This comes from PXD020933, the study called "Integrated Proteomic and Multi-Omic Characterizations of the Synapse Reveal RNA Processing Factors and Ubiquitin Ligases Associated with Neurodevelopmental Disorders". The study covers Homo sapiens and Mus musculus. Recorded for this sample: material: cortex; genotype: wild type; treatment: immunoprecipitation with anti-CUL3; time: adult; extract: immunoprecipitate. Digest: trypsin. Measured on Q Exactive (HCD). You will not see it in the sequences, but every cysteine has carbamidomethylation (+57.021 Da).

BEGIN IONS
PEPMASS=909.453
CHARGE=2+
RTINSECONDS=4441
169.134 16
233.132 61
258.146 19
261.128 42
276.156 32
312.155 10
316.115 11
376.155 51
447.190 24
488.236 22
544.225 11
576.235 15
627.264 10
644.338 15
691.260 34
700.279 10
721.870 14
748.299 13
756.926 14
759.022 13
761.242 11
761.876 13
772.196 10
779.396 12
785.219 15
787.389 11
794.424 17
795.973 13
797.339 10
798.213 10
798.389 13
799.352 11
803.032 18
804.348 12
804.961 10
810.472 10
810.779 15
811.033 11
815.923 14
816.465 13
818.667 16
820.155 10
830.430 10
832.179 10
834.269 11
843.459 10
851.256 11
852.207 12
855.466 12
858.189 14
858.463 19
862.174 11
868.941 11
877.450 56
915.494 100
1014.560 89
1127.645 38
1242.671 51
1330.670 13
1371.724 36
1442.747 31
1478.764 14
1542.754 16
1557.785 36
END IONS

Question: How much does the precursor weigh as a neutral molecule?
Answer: From (m/z − 1.00728) × 2 we get 1816.891 Da.

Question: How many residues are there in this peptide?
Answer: Number of residues: 16.

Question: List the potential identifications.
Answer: M[+15.9949]LDAEDIVGTLRPDEK, 0.99

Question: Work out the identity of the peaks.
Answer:
a2+	233.132
y2-H2O+	258.146
b2+	261.128
y2+	276.156
b3-CH4SO+	312.155
DAE internal	316.115
b3+	376.155
b4+	447.190
y4+	488.236
b5+	576.235
b6-CH4SO+	627.264
y5+	644.338
b6+	691.260
y13++	721.870
y14++	779.396
b7+	804.348
y7+	858.463
precursor-CH4SO++	877.450
y8+	915.494
y9+	1014.560
y10+	1127.645
y11+	1242.671
b12+	1330.670
y12+	1371.724
y13+	1442.747
b14+	1542.754
y14+	1557.785

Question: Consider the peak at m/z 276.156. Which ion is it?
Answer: The peak at m/z 276.156 is y2+: the last 2 residues (EK), charge 1+.

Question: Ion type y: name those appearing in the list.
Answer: y2, y4, y5, y7, y8, y9, y10, y11, y12, y13 and y14.

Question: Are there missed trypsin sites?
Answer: Missed cleavages: none.